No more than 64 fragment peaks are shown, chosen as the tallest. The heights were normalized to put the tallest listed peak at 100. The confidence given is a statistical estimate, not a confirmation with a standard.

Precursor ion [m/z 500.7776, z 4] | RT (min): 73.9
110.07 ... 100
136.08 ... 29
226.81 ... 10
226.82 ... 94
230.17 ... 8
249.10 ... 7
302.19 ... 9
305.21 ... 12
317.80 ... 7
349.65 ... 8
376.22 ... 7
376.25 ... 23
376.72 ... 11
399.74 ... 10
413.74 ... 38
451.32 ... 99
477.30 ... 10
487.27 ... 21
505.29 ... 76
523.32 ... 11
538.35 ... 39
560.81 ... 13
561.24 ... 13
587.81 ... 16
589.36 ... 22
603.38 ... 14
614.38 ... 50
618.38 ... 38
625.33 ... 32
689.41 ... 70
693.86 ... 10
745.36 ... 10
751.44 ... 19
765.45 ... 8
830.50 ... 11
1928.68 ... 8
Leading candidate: (tmtpro)-AQ(deam)IAHFFEHYK(tmtpro)
Chance of being right: 0.99
Calculated mass: 1999.0813 Da; Precursor mass error: +0.0 ppm; Backbone bonds with an ion: 10 of 10; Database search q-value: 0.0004; Stretches of unproven order: none
Assignments: {"110.07": "imm. H", "451.32": "y1", "505.29": "b2", "689.41": "b4", "614.38": "y2", "618.38": "b3", "413.74": "b5(2+)", "625.33": "b8(2+)", "136.08": "imm. Y", "376.25": "b1", "487.27": "b6(2+)", "751.44": "y3", "587.81": "y6(2+)", "560.81": "b7(2+)", "561.24": "int(HFFE)", "305.21": "tag ion", "693.86": "b9(2+)", "477.30": "a2", "376.22": "y3(2+)"}

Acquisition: Proteins were digested with trypsin. MS instrument: Orbitrap Fusion Lumos.